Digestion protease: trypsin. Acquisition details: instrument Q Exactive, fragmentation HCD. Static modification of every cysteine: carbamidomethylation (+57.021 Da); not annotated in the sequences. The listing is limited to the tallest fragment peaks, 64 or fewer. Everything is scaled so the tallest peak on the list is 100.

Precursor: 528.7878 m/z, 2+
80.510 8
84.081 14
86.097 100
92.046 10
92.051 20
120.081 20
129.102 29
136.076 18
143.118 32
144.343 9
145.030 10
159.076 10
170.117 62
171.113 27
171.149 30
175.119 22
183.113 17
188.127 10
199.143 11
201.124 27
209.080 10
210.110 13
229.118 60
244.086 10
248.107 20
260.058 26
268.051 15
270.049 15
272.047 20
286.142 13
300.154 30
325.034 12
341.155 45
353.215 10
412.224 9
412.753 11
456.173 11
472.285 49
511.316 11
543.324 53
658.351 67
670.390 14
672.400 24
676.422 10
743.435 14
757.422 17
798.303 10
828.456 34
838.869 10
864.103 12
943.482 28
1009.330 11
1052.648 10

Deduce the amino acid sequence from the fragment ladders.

Charge 2+ and m/z 528.7878 put the neutral mass of the precursor at 1055.561 Da.

y ladder, starting at 19.018 for water plus a proton, read from the C-terminus:
y1 175.119: +156.101 = R
y ion 472.285: +297.166 = a stretch of undetermined residues
y ion 543.324: +71.039 = A
y ion 658.351: +115.027 = D
y ion 757.422: +99.071 = V
y ion 828.456: +71.034 = A
y ion 943.482: +115.026 = D
From the final y ion to the whole peptide (MH+): 113.09 = L/I

b-ion series, N-terminus onward, starting at 1.007 (a proton):
b2 229.118: +228.111 = maybe D + L/I, or E + V, or M + P; order not shown
b3 300.154: +71.036 = A

Reading, N- to C-terminus: LDAVDA<297.166>R (unresolved stretches are given as masses). L is written for L/I.

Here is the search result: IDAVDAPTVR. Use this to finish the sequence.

297.166 Da is PTV, whose residues add up to 297.169.
The peptide's calculated mass is 1055.561 Da.

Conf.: high
Fragment annotation: 175.119 = y1, 472.285 = y4, 543.324 = y5, 658.351 = y6, 757.422 = y7, 828.456 = y8, 943.482 = y9, 229.118 = b2, 300.154 = b3, 201.124 = a2, 143.118 = internal AV-CO, 171.113 = internal AV, 286.142 = internal DAV, 86.097 = L/I immonium